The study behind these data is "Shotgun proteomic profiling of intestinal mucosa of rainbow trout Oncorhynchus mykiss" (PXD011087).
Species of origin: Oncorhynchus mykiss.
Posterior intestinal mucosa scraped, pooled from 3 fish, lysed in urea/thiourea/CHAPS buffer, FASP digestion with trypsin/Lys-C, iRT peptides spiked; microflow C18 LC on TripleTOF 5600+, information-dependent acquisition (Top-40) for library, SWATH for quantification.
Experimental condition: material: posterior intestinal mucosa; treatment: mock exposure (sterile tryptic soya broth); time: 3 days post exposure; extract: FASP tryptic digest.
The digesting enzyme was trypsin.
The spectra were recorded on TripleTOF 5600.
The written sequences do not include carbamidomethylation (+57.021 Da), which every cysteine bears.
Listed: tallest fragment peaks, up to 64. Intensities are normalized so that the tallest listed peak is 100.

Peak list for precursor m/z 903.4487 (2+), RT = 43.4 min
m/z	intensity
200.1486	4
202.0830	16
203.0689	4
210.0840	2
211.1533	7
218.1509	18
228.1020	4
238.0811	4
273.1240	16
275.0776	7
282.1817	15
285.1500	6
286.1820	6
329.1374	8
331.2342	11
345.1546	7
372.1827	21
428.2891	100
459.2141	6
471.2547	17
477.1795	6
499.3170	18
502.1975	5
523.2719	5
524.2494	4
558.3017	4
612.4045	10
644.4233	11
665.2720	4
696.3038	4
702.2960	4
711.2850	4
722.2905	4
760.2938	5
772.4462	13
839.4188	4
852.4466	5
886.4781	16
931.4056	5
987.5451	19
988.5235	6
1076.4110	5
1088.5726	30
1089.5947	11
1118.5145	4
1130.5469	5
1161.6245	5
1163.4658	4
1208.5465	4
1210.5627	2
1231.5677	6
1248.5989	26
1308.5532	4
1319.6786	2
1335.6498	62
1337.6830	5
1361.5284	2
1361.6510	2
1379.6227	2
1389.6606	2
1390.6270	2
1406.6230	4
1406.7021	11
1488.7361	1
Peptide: VVSNASCTTNCLAPIAK
Probability correct: 0.50
Close rivals: VVSNASCTTNCLAPLAK, probability 0.50
Leucine and isoleucine cannot be told apart here.
Peak annotations (best match): 428.2891 -> y4; 1335.6498 -> y12; 1088.5726 -> y10; 1248.5989 -> y11; 987.5451 -> y9; 499.3170 -> y5; 218.1509 -> y2; 471.2547 -> b5; 202.0830 -> internal-SN; 886.4781 -> y8; 282.1817 -> internal-LAP; 772.4462 -> y7; 1406.7021 -> y13; 331.2342 -> y3; 612.4045 -> y6; 477.1795 -> internal-CTTN; 1231.5677 -> y11-NH3; 1389.6606 -> y13-NH3